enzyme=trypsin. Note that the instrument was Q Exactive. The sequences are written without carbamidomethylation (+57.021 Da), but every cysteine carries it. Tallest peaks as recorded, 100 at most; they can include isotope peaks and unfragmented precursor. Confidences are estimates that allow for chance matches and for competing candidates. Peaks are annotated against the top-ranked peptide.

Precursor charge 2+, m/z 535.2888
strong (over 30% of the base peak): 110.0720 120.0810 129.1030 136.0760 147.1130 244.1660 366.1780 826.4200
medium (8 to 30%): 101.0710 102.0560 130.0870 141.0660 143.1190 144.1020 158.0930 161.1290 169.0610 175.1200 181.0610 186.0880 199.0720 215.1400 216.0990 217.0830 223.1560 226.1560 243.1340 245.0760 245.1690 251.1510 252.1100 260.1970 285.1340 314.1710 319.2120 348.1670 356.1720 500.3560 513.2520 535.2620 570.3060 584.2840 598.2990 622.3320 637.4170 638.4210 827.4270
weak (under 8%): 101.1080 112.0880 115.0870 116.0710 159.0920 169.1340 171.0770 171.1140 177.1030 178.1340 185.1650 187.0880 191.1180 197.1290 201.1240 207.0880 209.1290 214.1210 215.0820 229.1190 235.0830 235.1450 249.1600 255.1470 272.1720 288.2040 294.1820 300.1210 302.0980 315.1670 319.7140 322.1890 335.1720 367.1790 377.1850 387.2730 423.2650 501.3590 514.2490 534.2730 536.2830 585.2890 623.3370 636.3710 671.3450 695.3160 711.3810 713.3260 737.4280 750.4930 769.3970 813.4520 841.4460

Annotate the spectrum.
101.1080	imm K
102.0560	imm E
110.0720	imm H
120.0810	imm F
129.1030	y1-H2O
130.0870	y1-NH3
147.1130	y1
215.1400	a2
226.1560	y2-H2O
243.1340	b2
244.1660	y2
245.1690	y2 M+1
314.1710	b3
356.1720	internal AFH
366.1780	internal HLD
367.1790	internal HLD M+1
570.3060	a5
598.2990	b5
711.3810	b6

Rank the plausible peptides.
LEAFHLDPK, probability 0.99